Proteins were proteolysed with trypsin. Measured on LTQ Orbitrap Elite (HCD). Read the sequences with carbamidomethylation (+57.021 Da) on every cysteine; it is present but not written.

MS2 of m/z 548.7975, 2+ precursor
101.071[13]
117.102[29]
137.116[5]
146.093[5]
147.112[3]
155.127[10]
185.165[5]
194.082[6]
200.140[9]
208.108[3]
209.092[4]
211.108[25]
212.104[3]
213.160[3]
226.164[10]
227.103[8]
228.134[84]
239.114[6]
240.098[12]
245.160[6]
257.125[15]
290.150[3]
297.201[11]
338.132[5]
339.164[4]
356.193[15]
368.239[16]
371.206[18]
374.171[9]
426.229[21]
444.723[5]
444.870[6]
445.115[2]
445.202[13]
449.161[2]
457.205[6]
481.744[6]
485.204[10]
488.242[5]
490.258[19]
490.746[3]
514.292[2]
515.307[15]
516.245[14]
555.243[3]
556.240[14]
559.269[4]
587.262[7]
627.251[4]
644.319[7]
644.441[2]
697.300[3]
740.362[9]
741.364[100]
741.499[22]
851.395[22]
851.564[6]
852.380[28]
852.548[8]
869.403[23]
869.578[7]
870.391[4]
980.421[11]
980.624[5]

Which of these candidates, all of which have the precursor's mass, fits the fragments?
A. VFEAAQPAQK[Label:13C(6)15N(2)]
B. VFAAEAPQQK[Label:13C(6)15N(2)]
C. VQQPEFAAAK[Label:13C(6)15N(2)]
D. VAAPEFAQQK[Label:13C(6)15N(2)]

Answer C: VQQPEFAAAK[Label:13C(6)15N(2)]. Per candidate, the matched b and y ions number 1 for A, 1 for B, 8 for C and 1 for D.

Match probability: 0.99
Annotated peaks: Imm-Q = 101.071 | y1-H2O = 137.116 | y1 = 155.127 | a2 = 200.140 | b2-NH3 = 211.108 | y2 = 226.164 | b2 = 228.134 | internal FAA = 290.150 | y3 = 297.201 | b3-NH3 = 339.164 | b3 = 356.193 | y4 = 368.239 | y7^2 = 371.206 | internal PEF = 374.171 | y8-H2O^2 = 426.229 | internal PEFA = 445.202 | y9-H2O^2 = 490.258 | y9-NH3^2 = 490.746 | y5 = 515.307 | internal PEFAA = 516.245